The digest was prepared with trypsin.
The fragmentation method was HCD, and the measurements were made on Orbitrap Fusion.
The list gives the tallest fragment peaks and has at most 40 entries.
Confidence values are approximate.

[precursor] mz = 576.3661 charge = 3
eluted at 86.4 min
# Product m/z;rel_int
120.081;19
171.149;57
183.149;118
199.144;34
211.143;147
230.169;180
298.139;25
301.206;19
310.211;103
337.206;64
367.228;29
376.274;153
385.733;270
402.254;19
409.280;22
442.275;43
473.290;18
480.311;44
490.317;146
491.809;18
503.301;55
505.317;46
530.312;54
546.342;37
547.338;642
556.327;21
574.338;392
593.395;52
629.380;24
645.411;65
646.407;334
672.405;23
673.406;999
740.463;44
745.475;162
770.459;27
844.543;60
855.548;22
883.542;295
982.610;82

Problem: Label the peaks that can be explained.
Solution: {"376.27": "y(1)", "490.32": "y(2)", "547.34": "y(3)", "646.41": "y(4)", "745.48": "y(5)", "844.54": "y(6)", "301.21": "b(1)", "402.25": "b(2)", "503.30": "b(3)", "574.34": "b(4)", "673.41": "b(5)", "770.46": "b(6)", "883.54": "b(7)", "982.61": "b(8)", "473.29": "y(2)-17", "530.31": "y(3)-17", "629.38": "y(4)-17", "556.33": "b(4)-18", "546.34": "a(4)", "645.41": "a(5)", "855.55": "a(7)", "171.15": "VV-28 internal", "183.15": "PI-28 internal", "199.14": "VV internal", "211.14": "PI internal", "310.21": "VPI internal", "409.28": "VPIV internal", "230.17": "tag ion"}

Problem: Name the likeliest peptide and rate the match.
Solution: [+229.1629]-ATTAVPIVVVGNK[+229.1629] (99%)

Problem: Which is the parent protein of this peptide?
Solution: EG:BACR37P7.8 protein (EG:BACR37P7.8, Q9W5G7), residues 149 to 161; number of other genes with the same peptide: 1.

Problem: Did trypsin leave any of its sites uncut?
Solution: Missed sites: 0.